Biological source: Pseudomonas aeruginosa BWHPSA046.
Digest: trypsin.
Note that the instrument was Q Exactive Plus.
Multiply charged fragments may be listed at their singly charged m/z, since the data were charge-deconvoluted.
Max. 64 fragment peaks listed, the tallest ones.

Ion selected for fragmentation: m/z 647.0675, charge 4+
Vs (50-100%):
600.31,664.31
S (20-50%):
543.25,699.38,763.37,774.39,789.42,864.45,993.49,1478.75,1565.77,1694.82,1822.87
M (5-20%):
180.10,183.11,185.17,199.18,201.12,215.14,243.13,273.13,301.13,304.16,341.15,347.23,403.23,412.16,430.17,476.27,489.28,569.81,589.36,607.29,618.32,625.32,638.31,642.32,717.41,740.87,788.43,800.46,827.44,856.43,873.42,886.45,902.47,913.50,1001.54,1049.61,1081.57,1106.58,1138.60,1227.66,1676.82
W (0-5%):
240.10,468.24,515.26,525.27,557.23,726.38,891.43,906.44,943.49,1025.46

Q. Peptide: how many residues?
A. The peptide has 22 residues.

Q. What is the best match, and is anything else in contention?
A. HYEIVFLVHPDQSEQVGGM[+15.9949]VER
Est. probability: 99%

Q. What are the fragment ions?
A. 215.14 internal-EI-28; 243.13 internal-EI; 273.13 a(2); 301.13 b(2); 304.16 y(2); 341.15 internal-PDQ; 403.23 y(3); 412.16 b(3)-18; 430.17 b(3); 515.26 a(4); 543.25 b(4); 569.81 b(9)^2; 600.31 y(6)-64; 607.29 y(5); 618.32 b(10)^2; 642.32 b(5); 664.31 y(6); 699.38 y(7)-64; 763.37 y(7); 774.39 b(13)-18^2; 827.44 y(8)-64; 873.42 y(8)-18; 891.43 y(8); 902.47 b(7); 1001.54 b(8); 1138.60 b(9); 1478.75 b(12); 1565.77 b(13); 1676.82 b(14)-18; 1694.82 b(14); 1822.87 b(15)

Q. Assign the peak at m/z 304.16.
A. m/z 304.16: y(2), the last 2 residues (ER), charge 1+.

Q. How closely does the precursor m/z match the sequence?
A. Expected m/z 647.0668; deviation +1.1 ppm.